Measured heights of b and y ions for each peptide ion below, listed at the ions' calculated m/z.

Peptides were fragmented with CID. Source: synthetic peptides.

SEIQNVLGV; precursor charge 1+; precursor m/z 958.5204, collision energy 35
288.192, 1 [y3+];
330.166, 2 [b3+];
387.260, 1 [y4+];
458.225, 2 [b4+];
501.303, 5 [y5+];
572.267, 7 [b5+];
629.362, 7 [y6+];
671.336, 100 [b6+];
742.446, 8 [y7+];
784.420, 95 [b7+];
841.441, 38 [b8+];
871.488, 1 [y8+]

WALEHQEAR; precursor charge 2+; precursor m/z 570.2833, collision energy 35
175.119, 5 [y1+];
246.156, 52 [y2+];
258.124, 35 [b2+];
319.158, 1 [b5++];
320.662, 21 [y5++];
371.208, 17 [b3+];
375.199, 11 [y3+];
383.188, 1 [b6++];
385.183, 3 [y6++];
441.725, 100 [y7++];
447.709, 1 [b7++];
477.244, 44 [y8++];
483.227, 5 [b8++];
500.250, 14 [b4+];
503.257, 39 [y4+];
637.309, 24 [b5+];
640.316, 81 [y5+];
765.368, 11 [b6+];
769.359, 61 [y6+];
882.443, 70 [y7+];
894.410, 56 [b7+];
953.480, 11 [y8+];
965.448, 10 [b8+]

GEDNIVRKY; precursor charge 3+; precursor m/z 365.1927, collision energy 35
182.081, 1 [y1+];
187.071, 9 [b2+];
233.642, 1 [y3++];
283.176, 1 [y4++];
302.098, 1 [b3+];
310.176, 1 [y2+];
396.740, 4 [y6++];
416.141, 1 [b4+];
454.253, 100 [y7++];
456.749, 1 [b8++];
466.277, 1 [y3+];
518.775, 1 [y8++];
529.225, 1 [b5+];
565.346, 1 [y4+];
628.294, 1 [b6+];
678.430, 1 [y5+];
784.395, 1 [b7+]

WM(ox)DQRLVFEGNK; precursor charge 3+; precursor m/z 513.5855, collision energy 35
147.113, 1 [y1+];
224.114, 1 [y4++];
261.156, 1 [y2+];
297.648, 5 [y5++];
318.177, 12 [y3+];
334.122, 8 [b2+];
347.182, 1 [y6++];
367.158, 4 [b5++];
403.724, 1 [y7++];
423.700, 9 [b6++];
447.220, 7 [y4+];
449.149, 32 [b3+];
473.234, 12 [b7++];
481.775, 4 [y8++];
545.804, 100 [y9++];
546.768, 78 [b8++];
577.208, 2 [b4+];
594.288, 52 [y5+];
603.317, 67 [y10++];
611.290, 3 [b9++];
639.800, 1 [b10++];
676.835, 68 [y11++];
693.357, 8 [y6+];
696.822, 6 [b11++];
733.309, 1 [b5+];
806.441, 3 [y7+];
846.393, 2 [b6+];
945.461, 2 [b7+];
962.542, 1 [y8+];
1090.600, 1 [y9+];
1092.530, 1 [b8+];
1205.627, 1 [y10+]

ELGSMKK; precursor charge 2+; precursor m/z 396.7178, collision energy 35
147.113, 44 [y1+];
243.134, 28 [b2+];
247.144, 4 [y4++];
275.655, 26 [y5++];
300.155, 12 [b3+];
332.197, 65 [y6++];
406.248, 20 [y3+];
493.280, 8 [y4+];
518.228, 12 [b5+];
550.302, 100 [y5+];
646.323, 54 [b6+];
663.386, 25 [y6+]